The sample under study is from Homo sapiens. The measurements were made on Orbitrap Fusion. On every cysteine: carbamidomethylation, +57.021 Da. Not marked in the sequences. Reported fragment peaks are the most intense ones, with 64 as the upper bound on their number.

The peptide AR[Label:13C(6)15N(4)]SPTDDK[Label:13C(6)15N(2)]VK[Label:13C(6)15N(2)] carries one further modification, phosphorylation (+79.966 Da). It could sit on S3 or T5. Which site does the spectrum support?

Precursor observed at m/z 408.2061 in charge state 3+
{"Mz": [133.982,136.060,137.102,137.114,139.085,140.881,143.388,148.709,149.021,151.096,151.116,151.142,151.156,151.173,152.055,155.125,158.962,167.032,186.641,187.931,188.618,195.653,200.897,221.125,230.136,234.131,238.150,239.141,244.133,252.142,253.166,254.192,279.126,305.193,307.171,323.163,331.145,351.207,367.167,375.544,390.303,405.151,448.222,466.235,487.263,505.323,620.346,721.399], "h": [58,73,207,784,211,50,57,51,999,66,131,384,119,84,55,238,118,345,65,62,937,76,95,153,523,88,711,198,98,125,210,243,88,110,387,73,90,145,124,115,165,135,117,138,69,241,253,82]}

The modification is on S3: AR[Label:13C(6)15N(4)]S[Phospho]PTDDK[Label:13C(6)15N(2)]VK[Label:13C(6)15N(2)]. S3 accounts for b3 at 405.151 and y6 at 721.399, which T5 cannot do.

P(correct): 0.99
Explained peaks: [(137.114, "y1-H2O"), (238.150, "b2"), (307.171, "b3-H3PO4"), (620.346, "y5"), (254.192, "y2"), (505.323, "y4"), (155.125, "y1"), (253.166, "y4 2+"), (390.303, "y3"), (221.125, "b2-NH3"), (351.207, "int(DK[Label:13C(6)15N(2)]V)"), (466.235, "int(DDK[Label:13C(6)15N(2)]V)"), (405.151, "b3"), (367.167, "int(DDK[Label:13C(6)15N(2)])"), (375.544, "p-H3PO4 3+"), (721.399, "y6"), (195.653, "y3 2+")]